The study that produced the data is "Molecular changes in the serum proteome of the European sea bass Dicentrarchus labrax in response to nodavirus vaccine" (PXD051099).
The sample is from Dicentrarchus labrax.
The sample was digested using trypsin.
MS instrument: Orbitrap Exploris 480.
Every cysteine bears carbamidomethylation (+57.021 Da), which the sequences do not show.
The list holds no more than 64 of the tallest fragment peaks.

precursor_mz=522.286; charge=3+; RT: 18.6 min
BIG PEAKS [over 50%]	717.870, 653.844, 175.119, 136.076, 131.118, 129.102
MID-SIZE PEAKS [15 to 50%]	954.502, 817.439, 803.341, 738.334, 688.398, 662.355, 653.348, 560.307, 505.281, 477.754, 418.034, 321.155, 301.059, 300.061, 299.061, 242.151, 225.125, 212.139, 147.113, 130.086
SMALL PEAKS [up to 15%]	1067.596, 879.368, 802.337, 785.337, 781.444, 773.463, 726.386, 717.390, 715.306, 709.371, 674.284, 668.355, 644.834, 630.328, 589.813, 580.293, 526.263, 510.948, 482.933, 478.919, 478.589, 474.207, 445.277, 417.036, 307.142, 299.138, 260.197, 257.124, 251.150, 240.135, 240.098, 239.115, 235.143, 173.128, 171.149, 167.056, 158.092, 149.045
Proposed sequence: LQQQLHEKDANLK
Match probability: 0.99
Mods: none
Chemical formula: C67H113N21O22
Calculated mass: 1563.8369 Da
Cleavages seen: 10 of 12
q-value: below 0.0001
Protein: B30.2/SPRY domain-containing protein (si:ch211-14a17.10, A0A8P4GA14)
Position in protein: 1333-1345
Species: Dicentrarchus labrax
Identified fragments: 147.113 [y1] | 260.197 [y2] | 445.277 [y4] | 560.307 [y5] | 688.398 [y6] | 817.439 [y7] | 954.502 [y8] | 477.754 [y8(2+)] | 1067.596 [y9] | 662.355 [y11(2+)] | 726.386 [y12(2+)] | 242.151 [b2] | 129.102 [y1-H2O] | 130.086 [y1-NH3] | 589.813 [y10-NH3(2+)] | 653.348 [y11-H2O(2+)] | 653.844 [y11-NH3(2+)] | 717.870 [y12-NH3(2+)] | 225.125 [b2-NH3]